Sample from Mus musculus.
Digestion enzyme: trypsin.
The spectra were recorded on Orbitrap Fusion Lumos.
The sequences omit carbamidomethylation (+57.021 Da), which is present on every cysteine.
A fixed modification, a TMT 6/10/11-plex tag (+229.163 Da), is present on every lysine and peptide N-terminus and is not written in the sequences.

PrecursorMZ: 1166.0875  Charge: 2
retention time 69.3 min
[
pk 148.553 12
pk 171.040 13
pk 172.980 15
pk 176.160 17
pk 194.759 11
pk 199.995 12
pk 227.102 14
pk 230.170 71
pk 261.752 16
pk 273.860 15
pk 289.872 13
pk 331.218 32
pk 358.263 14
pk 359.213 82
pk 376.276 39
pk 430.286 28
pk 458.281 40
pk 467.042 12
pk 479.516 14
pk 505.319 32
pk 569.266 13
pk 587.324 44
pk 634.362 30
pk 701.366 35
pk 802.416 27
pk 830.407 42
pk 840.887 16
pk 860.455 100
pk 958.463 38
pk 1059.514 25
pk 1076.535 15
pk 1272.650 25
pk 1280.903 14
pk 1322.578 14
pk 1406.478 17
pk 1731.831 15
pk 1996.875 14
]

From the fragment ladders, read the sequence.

With a charge of 2+, the precursor at m/z 1166.0875 amounts to 2330.160 Da as a neutral molecule.

Starting from water plus a proton (19.018), the y series reads from the C-terminus:
y1 376.276: +357.258 = K(+229.16)
y2 505.319: +129.043 = E
y3 634.362: +129.043 = E
y5 860.455: +226.093 = a gap that fits E + P (order open)
y7 1076.535: +216.080 = a gap that fits D + T, or E + S (order open)
y9 1272.650: +196.115 = a gap that fits P + V (order open)
From the end of the y ladder to the whole peptide (MH+): 1058.52 = a stretch of undetermined residues

b series (read from the N-terminus; start 1.007, a proton):
b1 359.213: +358.206 = E with the terminal +229.16
b2 458.281: +99.068 = V
b3 587.324: +129.043 = E
b4 701.366: +114.042 = N
b5 830.407: +129.041 = E
b6 958.463: +128.056 = Q
b7 1059.514: +101.051 = T

The steps fix EVENEQT[gap 196.115][gap 216.080][gap 226.093]EEK, where a mass stands for residues that they leave open.

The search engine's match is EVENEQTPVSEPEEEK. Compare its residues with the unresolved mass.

PV weighs 196.121, for the gap of 196.115.
SE weighs 216.075, for the gap of 216.080.
PE weighs 226.095, for the gap of 226.093.
Its calculated mass is 2330.153 Da, and the precursor gives 2330.160.

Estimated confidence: very strong, 99%
Peak labels:
227.102,int EP
230.170,cleaved tag
331.218,a1
358.263,y1-H2O
359.213,b1
376.276,y1
430.286,a2
458.281,b2
505.319,y2
587.324,b3
634.362,y3
701.366,b4
802.416,a5
830.407,b5
860.455,y5
958.463,b6
1059.514,b7
1076.535,y7
1272.650,y9